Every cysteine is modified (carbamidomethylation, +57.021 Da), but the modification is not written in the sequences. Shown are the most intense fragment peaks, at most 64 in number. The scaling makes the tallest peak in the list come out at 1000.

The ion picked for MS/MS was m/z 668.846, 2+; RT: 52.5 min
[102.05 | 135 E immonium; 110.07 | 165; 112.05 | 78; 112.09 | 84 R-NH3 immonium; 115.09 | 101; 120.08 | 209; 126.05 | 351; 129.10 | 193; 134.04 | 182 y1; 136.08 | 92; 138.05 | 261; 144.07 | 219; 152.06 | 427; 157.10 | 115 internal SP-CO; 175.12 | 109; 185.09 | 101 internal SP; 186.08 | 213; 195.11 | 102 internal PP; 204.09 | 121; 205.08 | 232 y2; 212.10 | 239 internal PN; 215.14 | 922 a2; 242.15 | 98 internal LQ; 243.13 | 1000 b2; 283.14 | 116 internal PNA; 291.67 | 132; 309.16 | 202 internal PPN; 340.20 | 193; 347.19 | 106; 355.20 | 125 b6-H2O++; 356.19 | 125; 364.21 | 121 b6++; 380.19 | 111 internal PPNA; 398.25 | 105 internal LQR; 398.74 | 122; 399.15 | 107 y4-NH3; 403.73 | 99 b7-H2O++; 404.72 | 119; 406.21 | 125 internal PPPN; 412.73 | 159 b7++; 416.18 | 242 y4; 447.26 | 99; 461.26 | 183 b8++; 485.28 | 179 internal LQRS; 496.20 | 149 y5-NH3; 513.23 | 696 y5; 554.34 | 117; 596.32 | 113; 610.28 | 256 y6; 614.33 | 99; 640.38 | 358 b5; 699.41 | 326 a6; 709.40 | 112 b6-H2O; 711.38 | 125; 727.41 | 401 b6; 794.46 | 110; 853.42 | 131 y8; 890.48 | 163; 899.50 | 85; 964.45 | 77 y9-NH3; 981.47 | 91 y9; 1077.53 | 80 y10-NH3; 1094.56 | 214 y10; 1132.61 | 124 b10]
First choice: IELQRSPPPNAD 99%
PTMs: none | Elemental formula: C57H93N17O20 | Matched intensity: 66% | Taxon: Mus musculus | Neutral mass: 1335.677 Da | Cleavage: one end was not made by the enzyme | Stretches of unproven order: I1-E2, P9-N10

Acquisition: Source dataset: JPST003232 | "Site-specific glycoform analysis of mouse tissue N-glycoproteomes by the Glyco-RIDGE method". Organism: Mus musculus. Sample details: material: spleen. Digest: trypsin. The measurements were made on LTQ Orbitrap Velos.